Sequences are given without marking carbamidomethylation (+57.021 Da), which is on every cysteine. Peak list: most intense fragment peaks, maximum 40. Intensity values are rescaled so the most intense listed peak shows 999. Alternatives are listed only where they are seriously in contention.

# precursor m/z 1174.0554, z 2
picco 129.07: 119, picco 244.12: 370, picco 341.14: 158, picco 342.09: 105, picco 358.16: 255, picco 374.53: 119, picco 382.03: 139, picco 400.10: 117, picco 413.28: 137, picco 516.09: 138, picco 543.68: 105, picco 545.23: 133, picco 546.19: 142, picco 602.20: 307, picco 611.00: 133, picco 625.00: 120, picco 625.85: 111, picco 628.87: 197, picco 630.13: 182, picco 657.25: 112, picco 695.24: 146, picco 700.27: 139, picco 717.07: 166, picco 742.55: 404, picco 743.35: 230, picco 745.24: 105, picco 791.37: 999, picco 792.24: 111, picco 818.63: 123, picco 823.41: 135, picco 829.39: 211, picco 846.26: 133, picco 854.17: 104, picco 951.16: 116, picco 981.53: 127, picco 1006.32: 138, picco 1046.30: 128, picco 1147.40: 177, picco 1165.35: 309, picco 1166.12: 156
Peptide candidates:
- KIEATGVFVNDDDNDENINPK: 90%
Elemental formula: C99H155N27O39 | Mass error: -0.6 ppm | Cleavages seen: 3 of 20 | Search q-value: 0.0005 | Species: Drosophila melanogaster | Observed mass: 2346.096 Da | Residues whose order the peaks leave open: K1-F8, V9-I18, P20-K21
Peak identities: 129.07 is y1-H2O; 244.12 is y2; 341.14 is y3-NH3; 358.16 is y3; 742.55 is y13-H2O++; 829.39 is y7 or b8-NH3; 846.26 is b8; 1165.35 is precursor-H2O++

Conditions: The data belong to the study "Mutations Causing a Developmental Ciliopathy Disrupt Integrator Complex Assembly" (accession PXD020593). The study covers Drosophila melanogaster and Homo sapiens. Sample conditions: strain: S2. The proteins underwent trypsin digestion. Source instrument: Orbitrap Fusion. Fragment m/z values are accurate only to about 0.5.